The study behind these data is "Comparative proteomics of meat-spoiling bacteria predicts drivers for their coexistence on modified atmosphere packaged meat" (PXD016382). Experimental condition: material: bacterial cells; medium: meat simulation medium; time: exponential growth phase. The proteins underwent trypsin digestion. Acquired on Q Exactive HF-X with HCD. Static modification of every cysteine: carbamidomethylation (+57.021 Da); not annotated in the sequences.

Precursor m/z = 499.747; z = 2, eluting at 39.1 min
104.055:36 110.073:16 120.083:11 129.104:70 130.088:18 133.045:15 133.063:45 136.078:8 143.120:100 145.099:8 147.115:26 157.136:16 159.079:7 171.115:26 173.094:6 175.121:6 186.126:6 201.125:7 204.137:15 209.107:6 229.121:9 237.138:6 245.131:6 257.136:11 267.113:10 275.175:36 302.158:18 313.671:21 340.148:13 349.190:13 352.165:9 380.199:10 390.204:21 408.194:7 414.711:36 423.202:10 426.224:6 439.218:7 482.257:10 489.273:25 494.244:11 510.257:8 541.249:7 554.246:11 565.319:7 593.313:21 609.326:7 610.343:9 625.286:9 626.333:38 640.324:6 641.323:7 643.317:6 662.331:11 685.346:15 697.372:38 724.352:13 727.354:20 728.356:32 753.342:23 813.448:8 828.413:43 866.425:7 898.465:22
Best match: EHIGGVCLN (confidence 70%)
Assigned peaks:
133.063 y1
753.342 b7
593.313 b6
110.073 imm. H
133.045 imm. C(cam)
494.244 b5
380.199 b3
267.113 b2
229.121 y2-NH3
565.319 a6
866.425 b8